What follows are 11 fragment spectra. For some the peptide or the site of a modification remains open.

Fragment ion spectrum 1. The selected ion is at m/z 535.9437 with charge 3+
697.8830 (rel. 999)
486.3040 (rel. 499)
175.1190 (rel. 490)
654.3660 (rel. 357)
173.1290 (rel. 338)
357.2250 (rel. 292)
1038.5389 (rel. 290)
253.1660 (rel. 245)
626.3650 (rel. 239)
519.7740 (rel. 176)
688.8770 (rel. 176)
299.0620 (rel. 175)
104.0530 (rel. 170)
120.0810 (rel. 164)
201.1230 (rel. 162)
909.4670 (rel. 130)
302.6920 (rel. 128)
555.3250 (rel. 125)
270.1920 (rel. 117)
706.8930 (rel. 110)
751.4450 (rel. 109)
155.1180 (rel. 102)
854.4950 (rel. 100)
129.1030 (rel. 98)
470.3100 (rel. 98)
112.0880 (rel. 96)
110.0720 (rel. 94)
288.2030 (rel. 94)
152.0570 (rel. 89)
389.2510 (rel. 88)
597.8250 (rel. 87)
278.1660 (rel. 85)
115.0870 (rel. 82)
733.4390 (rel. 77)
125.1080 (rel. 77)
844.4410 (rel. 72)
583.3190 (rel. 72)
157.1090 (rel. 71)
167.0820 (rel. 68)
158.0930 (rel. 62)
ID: LSLRPPSMAS[Phospho]PTIR
Certainty: firm
Not ruled out: -
PTMs: phosphorylation on S10; Neutral mass: 1604.809 Da; Order taken from the database: L1-S2, L3-R4, P5-S7, M8-S10
Ions assigned: 175.1190 = y1 | 288.2030 = y2 | 389.2510 = y3 | 486.3040 = y4 | 201.1230 = b2 | 470.3100 = b4 | 751.4450 = b7 | 157.1090 = y1-18 | 158.0930 = y1-17 | 270.1920 = y2-18 | 555.3250 = y5-98 | 278.1660 = y5-98^2 | 626.3650 = y6-98 | 844.4410 = y8-98 | 1038.5389 = y10-98 | 519.7740 = y10-98^2 | 597.8250 = y11-98^2 | 654.3660 = y12-98^2 | 697.8830 = y13-98^2 | 733.4390 = b7-18 | 173.1290 = a2 | 357.2250 = internal SLR | 104.0530 = imm. M | 112.0880 = imm. R-17

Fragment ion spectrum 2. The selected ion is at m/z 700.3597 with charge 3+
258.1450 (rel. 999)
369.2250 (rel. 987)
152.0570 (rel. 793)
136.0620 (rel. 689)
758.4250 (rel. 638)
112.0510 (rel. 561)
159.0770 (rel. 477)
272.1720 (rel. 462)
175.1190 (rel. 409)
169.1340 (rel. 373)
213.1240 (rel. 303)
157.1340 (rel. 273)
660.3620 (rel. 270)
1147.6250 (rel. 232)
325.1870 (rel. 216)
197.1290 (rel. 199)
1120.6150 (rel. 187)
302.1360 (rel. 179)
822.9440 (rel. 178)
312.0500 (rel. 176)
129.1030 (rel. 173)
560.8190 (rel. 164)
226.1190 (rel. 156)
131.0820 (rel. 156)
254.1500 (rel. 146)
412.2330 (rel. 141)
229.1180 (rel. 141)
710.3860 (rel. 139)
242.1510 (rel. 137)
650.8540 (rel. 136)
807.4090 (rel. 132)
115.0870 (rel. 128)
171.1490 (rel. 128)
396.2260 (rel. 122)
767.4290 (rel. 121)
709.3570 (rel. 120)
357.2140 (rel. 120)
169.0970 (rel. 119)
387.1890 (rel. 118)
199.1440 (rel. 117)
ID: SAVVEPVGAAPAVSSART[Phospho]PPR
Certainty: tentative
Not ruled out: SAVVEPVGAAPAVS[Phospho]SARTPPR - speculative; SAVVEPVGAAPAVSS[Phospho]ARTPPR - speculative
Positional isomers that this scan does not fully resolve.
Neutral mass: 2098.057 Da
Ions assigned for the first candidate: 175.1190 = y1 | 272.1720 = y2 | 369.2250 = y3 | 709.3570 = y14^2 | 807.4090 = y16^2 | 159.0770 = b2 | 258.1450 = b3 | 357.2140 = b4 | 1120.6150 = y11-98 | 560.8190 = y11-98^2 | 660.3620 = y14-98^2 | 758.4250 = y16-98^2 | 822.9440 = y17-98^2 | 131.0820 = a2 | 169.0970 = internal AP | 169.1340 = internal PV-28 | 171.1490 = internal VV-28 | 197.1290 = internal PV | 199.1440 = internal VV | 229.1180 = internal VE | 254.1500 = internal PVG | 325.1870 = internal PVGA | 396.2260 = internal PVGAA

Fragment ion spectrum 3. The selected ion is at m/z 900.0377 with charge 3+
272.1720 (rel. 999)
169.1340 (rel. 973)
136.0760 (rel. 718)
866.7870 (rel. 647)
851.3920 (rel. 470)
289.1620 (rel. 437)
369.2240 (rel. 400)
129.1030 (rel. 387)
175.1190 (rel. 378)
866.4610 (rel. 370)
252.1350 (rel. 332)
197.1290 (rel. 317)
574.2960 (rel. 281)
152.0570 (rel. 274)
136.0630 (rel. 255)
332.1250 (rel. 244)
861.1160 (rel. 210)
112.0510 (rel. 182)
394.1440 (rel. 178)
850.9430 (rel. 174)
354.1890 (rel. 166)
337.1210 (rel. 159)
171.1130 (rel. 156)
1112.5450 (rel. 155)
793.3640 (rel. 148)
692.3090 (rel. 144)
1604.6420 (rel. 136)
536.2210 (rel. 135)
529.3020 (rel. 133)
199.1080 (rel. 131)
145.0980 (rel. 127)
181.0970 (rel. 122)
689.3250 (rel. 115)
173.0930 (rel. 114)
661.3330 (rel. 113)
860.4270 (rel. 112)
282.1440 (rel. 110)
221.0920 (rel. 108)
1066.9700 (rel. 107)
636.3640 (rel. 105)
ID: TPT[Phospho]PWGEELY[Phospho]HDQHDALFEPR
Certainty: tentative
Not ruled out: T[Phospho]PTPWGEELY[Phospho]HDQHDALFEPR - speculative; T[Phospho]PT[Phospho]PWGEELYHDQHDALFEPR - speculative
Positional isomers that this scan does not fully resolve.
Neutral mass: 2697.091 Da
Ions assigned for the first candidate: 175.1190 = y1 | 272.1720 = y2 | 1112.5450 = y9 | 199.1080 = b2 | 181.0970 = b2-18 | 282.1440 = b3-98 | 171.1130 = a2 | 136.0760 = imm. Y

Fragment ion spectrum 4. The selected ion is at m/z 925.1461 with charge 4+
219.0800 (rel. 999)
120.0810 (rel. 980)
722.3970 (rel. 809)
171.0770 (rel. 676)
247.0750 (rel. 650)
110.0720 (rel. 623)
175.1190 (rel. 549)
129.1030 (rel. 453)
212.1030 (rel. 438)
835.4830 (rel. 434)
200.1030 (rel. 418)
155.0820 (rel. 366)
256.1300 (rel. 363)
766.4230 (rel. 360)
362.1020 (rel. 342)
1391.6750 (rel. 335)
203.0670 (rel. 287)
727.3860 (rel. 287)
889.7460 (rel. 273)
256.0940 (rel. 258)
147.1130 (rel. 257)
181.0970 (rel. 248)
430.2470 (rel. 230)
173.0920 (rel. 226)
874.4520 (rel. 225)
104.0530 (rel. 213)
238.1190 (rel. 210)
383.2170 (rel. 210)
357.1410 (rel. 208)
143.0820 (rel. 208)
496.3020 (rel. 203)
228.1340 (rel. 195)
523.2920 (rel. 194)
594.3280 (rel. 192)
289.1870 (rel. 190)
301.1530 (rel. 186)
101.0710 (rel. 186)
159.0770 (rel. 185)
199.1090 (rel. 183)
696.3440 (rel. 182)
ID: DMDSATAAGLPGTSSGEQSGGGHHPGSMS[Phospho]DIPEIAHR
Certainty: speculative
Not ruled out: DMDSATAAGLPGTSSGEQSGGGHHPGS[Phospho]MSDIPEIAHR - speculative
Positional isomers that this scan does not fully resolve.
Neutral mass: 3696.555 Da
Ions assigned for the first candidate: 175.1190 = y1 | 383.2170 = y3 | 496.3020 = y4 | 722.3970 = y6 | 835.4830 = y7 | 247.0750 = b2 | 362.1020 = b3 | 1391.6750 = y13-98 | 696.3440 = y13-98^2 | 219.0800 = a2 | 200.1030 = internal AAG | 238.1190 = internal PGT-18 | 256.1300 = internal PGT | 301.1530 = internal TAAG | 101.0710 = imm. Q | 104.0530 = imm. M | 110.0720 = imm. H

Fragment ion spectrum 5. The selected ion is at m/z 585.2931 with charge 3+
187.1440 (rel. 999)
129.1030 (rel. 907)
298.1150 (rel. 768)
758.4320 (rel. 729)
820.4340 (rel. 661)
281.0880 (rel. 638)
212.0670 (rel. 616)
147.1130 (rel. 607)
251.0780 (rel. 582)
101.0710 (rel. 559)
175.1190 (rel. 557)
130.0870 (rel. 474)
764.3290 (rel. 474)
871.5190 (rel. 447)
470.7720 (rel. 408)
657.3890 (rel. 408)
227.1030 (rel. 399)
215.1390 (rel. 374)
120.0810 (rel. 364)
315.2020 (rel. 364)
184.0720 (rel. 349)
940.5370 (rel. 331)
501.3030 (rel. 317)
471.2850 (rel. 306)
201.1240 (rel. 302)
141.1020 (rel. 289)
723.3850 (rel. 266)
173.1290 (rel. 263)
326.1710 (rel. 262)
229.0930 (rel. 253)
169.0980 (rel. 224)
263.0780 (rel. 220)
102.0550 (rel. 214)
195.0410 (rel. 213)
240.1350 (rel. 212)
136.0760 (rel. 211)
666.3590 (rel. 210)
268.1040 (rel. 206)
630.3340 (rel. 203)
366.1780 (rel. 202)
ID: RS[Phospho]PTLEVAPANYSLR
Certainty: fair
Not ruled out: RSPT[Phospho]LEVAPANYSLR - speculative
Positional isomers that this scan does not fully resolve.
Neutral mass: 1752.857 Da
Ions assigned for the first candidate: 175.1190 = y1 | 723.3850 = y6 | 820.4340 = y7 | 764.3290 = b6 | 666.3590 = b6-98 | 102.0550 = imm. E | 136.0760 = imm. Y

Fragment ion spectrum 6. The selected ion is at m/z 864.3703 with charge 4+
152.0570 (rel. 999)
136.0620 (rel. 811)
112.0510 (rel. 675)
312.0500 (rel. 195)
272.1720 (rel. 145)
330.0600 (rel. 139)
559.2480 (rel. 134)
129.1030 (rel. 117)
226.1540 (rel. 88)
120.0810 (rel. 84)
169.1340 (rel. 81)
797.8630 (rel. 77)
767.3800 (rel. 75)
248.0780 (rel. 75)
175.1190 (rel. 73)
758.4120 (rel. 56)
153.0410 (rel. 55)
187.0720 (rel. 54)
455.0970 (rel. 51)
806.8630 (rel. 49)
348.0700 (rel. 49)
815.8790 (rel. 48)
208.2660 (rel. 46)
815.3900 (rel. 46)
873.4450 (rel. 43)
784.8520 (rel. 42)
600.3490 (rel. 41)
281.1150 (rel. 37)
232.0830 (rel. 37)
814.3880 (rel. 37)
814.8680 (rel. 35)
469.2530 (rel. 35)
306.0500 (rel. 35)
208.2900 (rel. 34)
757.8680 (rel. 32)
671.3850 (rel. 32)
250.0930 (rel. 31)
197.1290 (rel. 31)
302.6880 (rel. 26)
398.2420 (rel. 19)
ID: EGAPVPKPKPTVDEDS[Phospho]EGS[Phospho]EDEQDSAAEKPR
Certainty: speculative
Not ruled out: EGAPVPKPKPT[Phospho]VDEDS[Phospho]EGSEDEQDSAAEKPR - speculative; EGAPVPKPKPT[Phospho]VDEDSEGS[Phospho]EDEQDSAAEKPR - speculative
Positional isomers that this scan does not fully resolve.
Neutral mass: 3453.452 Da
Ions assigned for the first candidate: 175.1190 = y1 | 272.1720 = y2 | 600.3490 = y5 | 671.3850 = y6 | 758.4120 = y7 | 873.4450 = y8 | 187.0720 = b2

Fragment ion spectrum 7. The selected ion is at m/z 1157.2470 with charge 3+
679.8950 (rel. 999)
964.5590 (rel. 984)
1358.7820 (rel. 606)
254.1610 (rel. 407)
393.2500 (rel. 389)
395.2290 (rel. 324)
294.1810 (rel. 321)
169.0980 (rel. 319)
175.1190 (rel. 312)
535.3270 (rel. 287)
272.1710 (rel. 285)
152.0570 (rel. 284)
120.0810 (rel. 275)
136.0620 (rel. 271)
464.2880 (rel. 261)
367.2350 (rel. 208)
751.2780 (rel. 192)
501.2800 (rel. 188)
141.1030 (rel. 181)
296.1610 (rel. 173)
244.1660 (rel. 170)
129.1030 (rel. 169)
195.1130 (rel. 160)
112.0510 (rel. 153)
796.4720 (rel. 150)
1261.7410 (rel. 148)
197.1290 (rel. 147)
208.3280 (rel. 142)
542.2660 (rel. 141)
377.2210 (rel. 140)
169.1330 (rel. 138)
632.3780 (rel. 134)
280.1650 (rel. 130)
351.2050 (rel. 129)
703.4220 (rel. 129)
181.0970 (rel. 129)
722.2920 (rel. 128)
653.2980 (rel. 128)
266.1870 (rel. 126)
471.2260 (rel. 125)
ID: RPSS[Phospho]ENPPS[Phospho]PTVPAPPVVAAPPTVPAPVVPASAR
Certainty: speculative
Not ruled out: RPS[Phospho]SENPPS[Phospho]PTVPAPPVVAAPPTVPAPVVPASAR - speculative; RPSS[Phospho]ENPPSPT[Phospho]VPAPPVVAAPPTVPAPVVPASAR - speculative; RPS[Phospho]SENPPSPT[Phospho]VPAPPVVAAPPTVPAPVVPASAR - speculative
Positional isomers that this scan does not fully resolve.
Neutral mass: 3468.719 Da
Ions assigned for the first candidate: 175.1190 = y1 | 501.2800 = y5 | 796.4720 = y8 | 964.5590 = y10 | 1261.7410 = y13 | 1358.7820 = y14 | 679.8950 = y14^2 | 254.1610 = b2 | 751.2780 = b6 | 653.2980 = b6-98 | 141.1030 = internal PA-28 | 169.0980 = internal PA | 169.1330 = internal VP-28 | 195.1130 = internal PP | 197.1290 = internal VP | 294.1810 = internal PPV | 296.1610 = internal PPT | 367.2350 = internal PVVA | 393.2500 = internal PPVV | 395.2290 = internal PTVP | 464.2880 = internal PPVVA | 535.3270 = internal PPVVAA

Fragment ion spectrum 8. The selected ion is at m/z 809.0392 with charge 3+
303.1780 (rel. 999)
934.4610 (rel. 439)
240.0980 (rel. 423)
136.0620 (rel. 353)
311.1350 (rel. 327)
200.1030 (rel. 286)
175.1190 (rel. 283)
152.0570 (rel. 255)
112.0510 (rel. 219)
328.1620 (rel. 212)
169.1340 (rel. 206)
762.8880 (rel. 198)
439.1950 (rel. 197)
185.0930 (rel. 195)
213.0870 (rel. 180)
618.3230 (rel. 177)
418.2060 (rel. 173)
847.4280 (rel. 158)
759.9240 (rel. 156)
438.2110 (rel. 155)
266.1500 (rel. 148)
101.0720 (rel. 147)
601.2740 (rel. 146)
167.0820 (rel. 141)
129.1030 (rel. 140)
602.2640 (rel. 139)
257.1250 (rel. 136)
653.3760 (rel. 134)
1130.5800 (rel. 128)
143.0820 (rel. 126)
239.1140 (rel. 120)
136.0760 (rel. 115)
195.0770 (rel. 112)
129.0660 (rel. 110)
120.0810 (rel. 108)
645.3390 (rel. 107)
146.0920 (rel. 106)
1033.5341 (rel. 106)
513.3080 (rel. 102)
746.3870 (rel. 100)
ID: QQAQYPSPDIS[Phospho]PVSTQSIDQR
Certainty: good
Not ruled out: QQAQYPS[Phospho]PDISPVSTQSIDQR - speculative
Positional isomers that this scan does not fully resolve.
PTMs: phosphorylation on S11; Neutral mass: 2424.096 Da; Order taken from the database: Q4-S11
Ions assigned for the first candidate: 175.1190 = y1 | 303.1780 = y2 | 418.2060 = y3 | 266.1500 = y4^2 | 618.3230 = y5 | 746.3870 = y6 | 847.4280 = y7 | 934.4610 = y8 | 1033.5341 = y9 | 1130.5800 = y10 | 257.1250 = b2 | 328.1620 = b3 | 762.8880 = y14-98^2 | 239.1140 = b2-18 | 240.0980 = b2-17 | 311.1350 = b3-17 | 438.2110 = b4-18 | 439.1950 = b4-17 | 601.2740 = b5-18 | 602.2640 = b5-17 | 101.0720 = a1 | 167.0820 = internal PS-18 | 185.0930 = internal PS | 200.1030 = internal QA | 213.0870 = internal PD | 136.0760 = imm. Y

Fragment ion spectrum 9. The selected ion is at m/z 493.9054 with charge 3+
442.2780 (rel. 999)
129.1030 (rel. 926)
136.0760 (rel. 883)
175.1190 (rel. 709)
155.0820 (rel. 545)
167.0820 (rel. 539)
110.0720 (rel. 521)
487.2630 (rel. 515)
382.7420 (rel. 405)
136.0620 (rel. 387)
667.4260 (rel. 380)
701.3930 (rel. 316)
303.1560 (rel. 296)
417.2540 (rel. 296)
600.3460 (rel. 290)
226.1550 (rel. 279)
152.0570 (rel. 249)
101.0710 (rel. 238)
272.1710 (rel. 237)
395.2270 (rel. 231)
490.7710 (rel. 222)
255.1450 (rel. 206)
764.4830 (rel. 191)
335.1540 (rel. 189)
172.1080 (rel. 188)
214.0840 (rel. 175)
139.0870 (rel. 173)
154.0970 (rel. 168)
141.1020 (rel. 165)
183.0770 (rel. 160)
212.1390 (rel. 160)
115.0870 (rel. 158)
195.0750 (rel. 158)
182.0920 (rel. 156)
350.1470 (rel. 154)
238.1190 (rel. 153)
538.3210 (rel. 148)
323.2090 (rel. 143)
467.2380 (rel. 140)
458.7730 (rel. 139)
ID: QATTM[Oxidation]S[Phospho]PPKPAVR
Certainty: firm
Not ruled out: -
PTMs: oxidation on M5 and phosphorylation on S6; Neutral mass: 1478.694 Da; Order taken from the database: Q1-S6, P8-K9, P10-V12
Ions assigned: 175.1190 = y1 | 442.2780 = y4 | 667.4260 = y6 | 764.4830 = y7 | 382.7420 = y7^2 | 417.2540 = y8-98^2 | 490.7710 = y9-98^2 | 182.0920 = b2-18 | 183.0770 = b2-17 | 101.0710 = a1 | 172.1080 = a2 | 323.2090 = internal PPK

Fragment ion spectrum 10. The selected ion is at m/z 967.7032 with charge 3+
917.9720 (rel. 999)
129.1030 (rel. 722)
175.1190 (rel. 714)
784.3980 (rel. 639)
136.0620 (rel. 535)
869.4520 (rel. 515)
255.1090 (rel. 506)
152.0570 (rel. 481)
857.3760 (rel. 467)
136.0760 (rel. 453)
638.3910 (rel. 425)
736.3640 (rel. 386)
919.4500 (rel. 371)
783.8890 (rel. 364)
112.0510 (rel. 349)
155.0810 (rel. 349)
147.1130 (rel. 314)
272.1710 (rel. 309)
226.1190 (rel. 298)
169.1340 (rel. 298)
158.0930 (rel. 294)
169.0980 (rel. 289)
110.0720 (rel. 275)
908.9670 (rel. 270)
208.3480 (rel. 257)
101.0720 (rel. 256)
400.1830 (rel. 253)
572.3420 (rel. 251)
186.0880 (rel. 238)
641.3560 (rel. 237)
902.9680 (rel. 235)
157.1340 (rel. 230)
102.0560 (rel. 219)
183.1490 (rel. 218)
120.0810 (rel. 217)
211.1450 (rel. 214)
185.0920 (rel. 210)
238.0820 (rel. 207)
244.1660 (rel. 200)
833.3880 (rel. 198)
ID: NASYDAAYSAGPVS[Phospho]GQS[Phospho]EEPMGEHMR
Certainty: speculative
Not ruled out: NASYDAAY[Phospho]SAGPVSGQS[Phospho]EEPMGEHMR - speculative; NAS[Phospho]YDAAYSAGPVSGQS[Phospho]EEPMGEHMR - speculative; NASYDAAYS[Phospho]AGPVSGQS[Phospho]EEPMGEHMR - speculative
Positional isomers that this scan does not fully resolve.
Neutral mass: 2900.088 Da
Ions assigned for the first candidate: 175.1190 = y1 | 857.3760 = y7 | 186.0880 = b2 | 255.1090 = b3-18 | 158.0930 = a2 | 226.1190 = internal AGP | 101.0720 = imm. Q | 102.0560 = imm. E | 110.0720 = imm. H | 136.0760 = imm. Y

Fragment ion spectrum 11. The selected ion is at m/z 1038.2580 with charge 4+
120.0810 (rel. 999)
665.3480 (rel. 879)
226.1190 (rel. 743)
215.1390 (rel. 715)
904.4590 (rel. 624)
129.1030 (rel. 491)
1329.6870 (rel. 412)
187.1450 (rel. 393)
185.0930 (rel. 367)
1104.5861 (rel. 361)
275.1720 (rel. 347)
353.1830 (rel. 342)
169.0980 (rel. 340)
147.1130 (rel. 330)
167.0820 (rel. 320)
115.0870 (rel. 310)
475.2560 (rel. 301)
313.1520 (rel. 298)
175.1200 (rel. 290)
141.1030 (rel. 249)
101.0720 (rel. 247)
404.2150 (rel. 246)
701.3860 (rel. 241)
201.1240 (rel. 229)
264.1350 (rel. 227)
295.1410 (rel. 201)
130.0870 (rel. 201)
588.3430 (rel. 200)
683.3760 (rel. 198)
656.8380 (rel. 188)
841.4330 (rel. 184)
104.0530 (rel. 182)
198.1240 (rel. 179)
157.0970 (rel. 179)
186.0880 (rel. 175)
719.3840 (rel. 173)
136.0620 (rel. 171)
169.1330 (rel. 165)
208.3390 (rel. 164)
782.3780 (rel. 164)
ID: TLITGSQPLPS[Phospho]PLNASFNQGSMFPSPAPQSLGQMLAEGAK
Certainty: fair
Not ruled out: TLITGSQPLPSPLNAS[Phospho]FNQGSMFPSPAPQSLGQMLAEGAK - speculative; TLITGSQPLPSPLNASFNQGS[Phospho]MFPSPAPQSLGQMLAEGAK - speculative
Positional isomers that this scan does not fully resolve.
Neutral mass: 4149.003 Da
Ions assigned for the first candidate: 147.1130 = y1 | 275.1720 = y3 | 404.2150 = y4 | 475.2560 = y5 | 588.3430 = y6 | 719.3840 = y7 | 904.4590 = y9 | 1104.5861 = y11 | 1329.6870 = y13 | 665.3480 = y13^2 | 841.4330 = y17^2 | 215.1390 = b2 | 701.3860 = b7 | 129.1030 = y1-18 | 130.0870 = y1-17 | 201.1240 = y2-17 | 656.8380 = y13-17^2 | 683.3760 = b7-18 | 187.1450 = a2 | 141.1030 = internal PA-28 | 157.0970 = internal PS-28 | 167.0820 = internal PS-18 | 169.0980 = internal PA | 185.0930 = internal PS | 186.0880 = internal NA | 198.1240 = internal QP-28 | 226.1190 = internal QP | 295.1410 = internal SQP-18 | 313.1520 = internal SQP | 353.1830 = internal PSPA | 101.0720 = imm. Q | 104.0530 = imm. M | 120.0810 = imm. F

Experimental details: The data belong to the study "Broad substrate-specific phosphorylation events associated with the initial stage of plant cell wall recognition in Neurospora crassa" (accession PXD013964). Sample source (organism): Neurospora crassa. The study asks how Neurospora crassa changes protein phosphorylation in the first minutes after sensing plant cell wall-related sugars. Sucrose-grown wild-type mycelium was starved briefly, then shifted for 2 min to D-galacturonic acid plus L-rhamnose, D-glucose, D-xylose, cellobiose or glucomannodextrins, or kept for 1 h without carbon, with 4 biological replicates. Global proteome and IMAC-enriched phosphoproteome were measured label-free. Protein cleavage by trypsin. For these measurements the instrument was Q Exactive.